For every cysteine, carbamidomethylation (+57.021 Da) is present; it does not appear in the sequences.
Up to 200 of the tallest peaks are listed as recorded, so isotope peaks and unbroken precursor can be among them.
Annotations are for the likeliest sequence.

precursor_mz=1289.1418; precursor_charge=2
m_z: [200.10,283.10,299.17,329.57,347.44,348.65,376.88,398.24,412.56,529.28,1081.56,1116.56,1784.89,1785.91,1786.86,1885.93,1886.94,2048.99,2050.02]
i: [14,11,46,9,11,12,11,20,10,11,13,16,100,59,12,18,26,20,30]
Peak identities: 1116.56: y9, 1784.89: y15, 1885.93: y16, 2048.99: y17, 299.17: b3, 398.24: b4, 529.28: b5, 200.10: internal AQ, 1886.94: y16 isotope
Proposed peptide: VAQVMYTPIEETVELEQEEALR
ID confidence: high, 90%
Other contenders: none in contention
Modified residues: none
Molecular formula: C112H181N27O40S
Precursor error: +0.4 ppm
Matched intensity: 60%
Source protein: Uncharacterized protein (LtaPh_1405900, A0A640KBM2)
Organism: Leishmania tarentolae
Precursor neutral mass: 2576.269 Da
Residues whose order the peaks leave open: V1-Q3, P8-V13, E14-R22

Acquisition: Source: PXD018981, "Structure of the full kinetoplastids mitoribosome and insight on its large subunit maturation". Species in the dataset: Leishmania tarentolae and Trypanosoma cruzi cruzi. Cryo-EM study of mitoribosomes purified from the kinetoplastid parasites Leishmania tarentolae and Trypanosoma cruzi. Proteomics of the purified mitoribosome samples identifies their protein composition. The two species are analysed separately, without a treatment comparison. Proteolysis: trypsin. Instrument | Q Exactive.